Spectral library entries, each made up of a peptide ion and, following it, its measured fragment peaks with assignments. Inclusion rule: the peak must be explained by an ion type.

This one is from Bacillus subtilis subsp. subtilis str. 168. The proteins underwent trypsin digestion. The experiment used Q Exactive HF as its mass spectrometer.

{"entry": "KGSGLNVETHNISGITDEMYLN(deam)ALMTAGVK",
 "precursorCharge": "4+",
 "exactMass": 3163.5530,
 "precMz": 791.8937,
 "msms": [[136.076, 100, "Imm-Y"], [926.956, 57, "b(18)++"], [905.476, 54, "y(9)"], [992.475, 49, "b(19)++"], [1074.510, 27, "b(20)++ isotope"], [1018.561, 26, "y(10)"], [1074.004, 17, "b(20)++"], [862.430, 16, "b(17)++"], [104.053, 16, "Imm-M"], [697.856, 14, "b(14)++"], [129.102, 12, "y(1)-H2O"], [719.412, 12, "y(7)"], [509.783, 11, "y(10)++"], [245.077, 11, "internal DE"], [606.327, 10, "y(6)"], [102.055, 10, "Imm-E"], [754.395, 9, "b(15)++"], [669.340, 9, "b(13)++"], [661.986, 9, "b(19)+++"], [147.113, 9, "y(1)"], [374.240, 7, "y(4)"], [110.071, 6, "Imm-H"], [346.124, 6, "internal TDE"], [569.286, 6, "b(11)++"], [303.202, 5, "y(3)"], [228.134, 5, "internal LN"], [754.034, 5, "b(21)+++"], [1181.618, 5, "y(11)"], [130.086, 5, "y(1)-NH3"], [591.314, 5, "y(11)++"], [300.155, 4, "internal LN(deam)A"], [795.918, 4, "b(16)-H2O++"], [249.159, 4, "internal YL-CO"], [475.288, 4, "y(5)"], [277.154, 4, "internal YL"]]}
Est. probability: 98%

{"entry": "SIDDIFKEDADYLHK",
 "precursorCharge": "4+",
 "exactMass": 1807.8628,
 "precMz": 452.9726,
 "msms": [[173.128, 100, "a(2)"], [536.923, 34, "y(13)+++"], [129.102, 33, "y(1)-H2O"], [120.081, 23, "Imm-F"], [136.076, 20, "Imm-Y"], [201.123, 17, "b(2)"], [110.072, 17, "Imm-H"], [633.311, 12, "y(10)++"], [231.061, 11, "internal DD"], [147.113, 10, "y(1)"], [280.663, 10, "y(4)++"], [284.171, 10, "y(2)"], [203.066, 9, "internal DD-CO"], [559.778, 6, "y(9)++"], [990.453, 6, "y(8)"], [130.086, 6, "y(1)-NH3"], [397.256, 6, "y(3)"], [560.319, 6, "y(4)"], [689.854, 6, "y(11)++"], [266.161, 5, "y(2)-H2O"], [460.238, 5, "y(11)+++"], [344.145, 5, "internal IDD"], [747.866, 4, "y(12)++ isotope"], [747.366, 4, "y(12)++"], [251.150, 4, "internal LH"], [373.695, 4, "y(6)++"], [229.118, 4, "internal ID"], [498.580, 3, "y(12)+++"], [675.346, 3, "y(5)"], [276.171, 3, "internal FK"], [861.409, 3, "y(7)"]]}
Est. probability: 99%